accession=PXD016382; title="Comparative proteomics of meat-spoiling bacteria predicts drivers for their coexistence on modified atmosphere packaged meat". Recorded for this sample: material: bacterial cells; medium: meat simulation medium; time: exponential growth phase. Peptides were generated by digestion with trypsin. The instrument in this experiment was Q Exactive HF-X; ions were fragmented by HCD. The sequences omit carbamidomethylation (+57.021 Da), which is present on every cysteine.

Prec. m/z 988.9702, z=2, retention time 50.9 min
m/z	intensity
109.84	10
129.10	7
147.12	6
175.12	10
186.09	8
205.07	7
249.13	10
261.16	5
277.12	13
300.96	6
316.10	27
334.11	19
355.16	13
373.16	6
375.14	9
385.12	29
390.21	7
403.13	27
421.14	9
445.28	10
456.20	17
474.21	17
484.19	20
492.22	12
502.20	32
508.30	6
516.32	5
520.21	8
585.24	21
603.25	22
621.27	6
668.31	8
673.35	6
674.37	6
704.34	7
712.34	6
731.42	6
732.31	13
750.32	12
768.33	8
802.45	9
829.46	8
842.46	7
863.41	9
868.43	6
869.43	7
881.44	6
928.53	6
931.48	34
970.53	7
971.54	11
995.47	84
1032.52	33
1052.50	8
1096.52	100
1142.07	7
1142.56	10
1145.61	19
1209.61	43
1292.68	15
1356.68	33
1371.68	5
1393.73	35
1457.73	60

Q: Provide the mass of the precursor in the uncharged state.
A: Taking the proton mass 1.00728 off the m/z and then multiplying by 2 gives 1975.926 Da.

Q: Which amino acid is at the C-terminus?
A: Arginine, written R.

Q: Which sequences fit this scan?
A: EGM(+15.99)SVTFITPNEM(+15.99)GYLR (confidence 99%)

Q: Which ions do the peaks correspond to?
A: 175.12 y1 | 205.07 internal GM(+15.99) | 249.13 internal TF | 261.16 internal FI | 316.10 b3-H2O | 334.11 b3 | 403.13 b4-H2O | 421.14 b4 | 492.22 a5 | 502.20 b5-H2O | 508.30 y4 | 520.21 b5 | 603.25 b6-H2O | 704.34 b7-CH4SO | 750.32 b7-H2O | 768.33 b7 | 863.41 b8-H2O | 931.48 y8-CH4SO | 995.47 y8 | 1032.52 y9-CH4SO | 1096.52 y9 | 1145.61 y10-CH4SO | 1209.61 y10 | 1292.68 y11-CH4SO | 1356.68 y11 | 1393.73 y12-CH4SO | 1457.73 y12

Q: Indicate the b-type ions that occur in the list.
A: b3, b4, b5 and b7.

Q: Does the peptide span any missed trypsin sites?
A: No missed cleavages.

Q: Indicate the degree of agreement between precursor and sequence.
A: The mass error is +12.1 ppm, as the calculated m/z is 988.9583.

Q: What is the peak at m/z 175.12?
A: The peak at m/z 175.12 comes from y1, that is, the last residue (R), charge 1+.